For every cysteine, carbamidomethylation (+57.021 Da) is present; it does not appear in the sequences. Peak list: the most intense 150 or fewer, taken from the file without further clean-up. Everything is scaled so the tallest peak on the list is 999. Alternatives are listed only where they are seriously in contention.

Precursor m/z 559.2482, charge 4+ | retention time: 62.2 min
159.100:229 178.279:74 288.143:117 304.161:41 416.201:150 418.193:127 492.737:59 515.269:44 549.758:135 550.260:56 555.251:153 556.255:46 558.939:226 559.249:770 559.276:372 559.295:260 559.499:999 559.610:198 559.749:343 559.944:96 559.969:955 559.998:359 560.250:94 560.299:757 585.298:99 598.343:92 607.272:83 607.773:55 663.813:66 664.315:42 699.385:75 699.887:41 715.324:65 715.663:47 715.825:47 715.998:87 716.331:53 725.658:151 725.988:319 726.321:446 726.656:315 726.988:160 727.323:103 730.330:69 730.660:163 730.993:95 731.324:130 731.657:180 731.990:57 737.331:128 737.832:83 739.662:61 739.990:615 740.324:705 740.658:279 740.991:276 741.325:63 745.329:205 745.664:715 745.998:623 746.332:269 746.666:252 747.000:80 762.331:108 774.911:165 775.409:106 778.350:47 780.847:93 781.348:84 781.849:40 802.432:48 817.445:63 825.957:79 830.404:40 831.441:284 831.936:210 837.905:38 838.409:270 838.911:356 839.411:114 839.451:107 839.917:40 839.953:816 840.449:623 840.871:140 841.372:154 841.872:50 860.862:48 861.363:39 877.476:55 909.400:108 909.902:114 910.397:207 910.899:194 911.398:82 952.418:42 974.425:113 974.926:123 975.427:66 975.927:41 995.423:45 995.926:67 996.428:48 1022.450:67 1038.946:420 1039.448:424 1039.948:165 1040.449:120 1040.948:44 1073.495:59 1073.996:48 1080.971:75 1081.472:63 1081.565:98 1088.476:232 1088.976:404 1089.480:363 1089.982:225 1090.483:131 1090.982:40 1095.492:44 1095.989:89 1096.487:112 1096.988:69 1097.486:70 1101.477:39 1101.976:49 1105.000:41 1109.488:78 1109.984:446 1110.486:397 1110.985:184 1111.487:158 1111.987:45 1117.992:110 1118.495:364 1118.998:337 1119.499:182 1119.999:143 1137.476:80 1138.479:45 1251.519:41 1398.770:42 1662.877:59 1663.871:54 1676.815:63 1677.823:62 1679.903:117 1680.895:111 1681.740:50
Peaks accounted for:
| m/z | ion |
|---|---|
| 159.100 | z1 |
| 288.143 | z2 |
| 304.161 | y2 |
| 416.201 | z3 |
| 418.193 | c4 |
| 492.737 | c8^2 |
| 515.269 | z4 |
| 549.758 | c9^2 |
| 550.260 | c9^2 iso1 |
| 555.251 | c5 |
| 556.255 | c5 iso1 |
| 559.249 | precursor^4 |
| 559.499 | precursor^4 iso1 |
| 559.749 | precursor^4 iso2 |
| 559.998 | precursor^4 iso3 |
| 607.272 | c10^2 |
| 607.773 | c10^2 iso1 |
| 663.813 | c11^2 |
| 664.315 | c11^2 iso1 |
| 745.329 | precursor^3 |
| 762.331 | z6 |
| 778.350 | y6 |
| 780.847 | c13^2 |
| 781.348 | c13^2 iso1 |
| 781.849 | c13^2 iso2 |
| 840.871 | z13^2 |
| 841.372 | z13^2 iso1 |
| 841.872 | z13^2 iso2 |
| 860.862 | c14^2 |
| 861.363 | c14^2 iso1 |
| 909.400 | z14^2 |
| 909.902 | z14^2 iso1 |
| 910.397 | c15^2 |
| 910.899 | c15^2 iso1 |
| 911.398 | c15^2 iso2 |
| 974.425 | c16^2 |
| 974.926 | c16^2 iso1 |
| 975.427 | c16^2 iso2 |
| 975.927 | c16^2 iso3 |
| 995.423 | z16^2 |
| 995.926 | z16^2 iso1 |
| 996.428 | z16^2 iso2 |
| 1022.450 | z8 |
| 1038.946 | c17^2 |
| 1039.448 | c17^2 iso1 |
| 1039.948 | c17^2 iso2 |
| 1040.449 | c17^2 iso3 |
| 1137.476 | z9 |
| 1138.479 | z9+1 |
| 1251.519 | z10 |
| 1681.740 | z13+1 |
Top candidate: IDDGHRLCNDLM[+15.9949]SCVQER (almost certain)
Calculated monoisotopic mass: 2232.9674 Da
Share of listed intensity explained: 29%
Backbone bonds with an ion: 13 of 17
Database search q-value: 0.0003
From protein: Protein kinase C and casein kinase substrate in neurons protein 1 (Pacsin1, Q61644)

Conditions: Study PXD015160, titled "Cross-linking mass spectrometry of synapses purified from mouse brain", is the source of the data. Sample origin: Mus musculus. Synaptosomes cross-linked with 1 mM DSSO, urea denaturation, DTT/iodoacetamide, Lys-C and trypsin digestion, C18 desalting, SCX fractionation; C18 reversed-phase LC, Orbitrap Fusion CID-MS2-MS3-ETD-MS2. Recorded for this sample: material: hippocampal synaptosomes; treatment: DSSO cross-linking. Enzymatic digestion was performed using trypsin. Note that the data were acquired on LTQ Orbitrap with ETD fragmentation.